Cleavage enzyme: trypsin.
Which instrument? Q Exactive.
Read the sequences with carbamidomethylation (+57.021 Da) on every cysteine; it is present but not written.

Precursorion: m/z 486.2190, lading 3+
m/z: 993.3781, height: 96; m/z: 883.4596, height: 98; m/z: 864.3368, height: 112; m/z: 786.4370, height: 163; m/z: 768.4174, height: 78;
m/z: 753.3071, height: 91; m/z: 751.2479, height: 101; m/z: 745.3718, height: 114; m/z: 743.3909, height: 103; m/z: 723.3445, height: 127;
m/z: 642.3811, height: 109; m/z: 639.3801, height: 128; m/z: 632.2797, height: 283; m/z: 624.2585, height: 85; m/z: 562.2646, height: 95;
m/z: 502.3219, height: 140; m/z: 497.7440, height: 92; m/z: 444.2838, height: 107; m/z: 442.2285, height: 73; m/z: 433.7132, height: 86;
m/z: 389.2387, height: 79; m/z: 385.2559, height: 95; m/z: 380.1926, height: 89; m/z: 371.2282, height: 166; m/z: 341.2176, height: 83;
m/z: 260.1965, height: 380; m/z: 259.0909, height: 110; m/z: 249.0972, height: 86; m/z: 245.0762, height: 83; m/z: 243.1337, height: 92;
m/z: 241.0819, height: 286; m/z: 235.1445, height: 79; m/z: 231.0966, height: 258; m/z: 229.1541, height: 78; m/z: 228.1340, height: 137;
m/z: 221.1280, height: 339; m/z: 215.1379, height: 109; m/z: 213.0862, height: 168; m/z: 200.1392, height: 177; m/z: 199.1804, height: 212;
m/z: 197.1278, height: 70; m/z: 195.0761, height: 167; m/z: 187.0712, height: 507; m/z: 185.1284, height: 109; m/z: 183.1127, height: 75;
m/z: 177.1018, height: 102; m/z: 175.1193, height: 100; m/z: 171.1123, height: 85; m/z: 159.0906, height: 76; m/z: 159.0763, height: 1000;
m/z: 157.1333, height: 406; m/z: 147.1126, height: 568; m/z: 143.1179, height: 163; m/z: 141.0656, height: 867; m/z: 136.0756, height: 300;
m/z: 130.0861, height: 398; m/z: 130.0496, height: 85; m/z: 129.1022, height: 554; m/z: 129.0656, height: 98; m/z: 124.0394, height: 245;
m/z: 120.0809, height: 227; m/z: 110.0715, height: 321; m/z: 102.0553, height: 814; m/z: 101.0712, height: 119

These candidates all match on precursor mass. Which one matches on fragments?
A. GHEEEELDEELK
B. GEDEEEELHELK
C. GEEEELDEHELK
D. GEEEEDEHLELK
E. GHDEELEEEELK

Candidate D. Tally of matched b and y ions: 3 for A, 6 for B, 6 for C, 8 for D and 3 for E.

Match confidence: 0.99
Assigned peaks: 102.0553 imm E; 110.0715 imm H; 129.1022 y1-H2O+; 130.0861 y1-NH3+; 147.1126 y1+; 159.0763 a2+; 187.0712 b2+; 260.1965 y2+; 371.2282 y3-H2O+; 380.1926 internal-EHL; 389.2387 y3+; 433.7132 y7-NH3++; 442.2285 y7++; 497.7440 y8-H2O++; 502.3219 y4+; 562.2646 y9-H2O++; 639.3801 y5+; 768.4174 y6+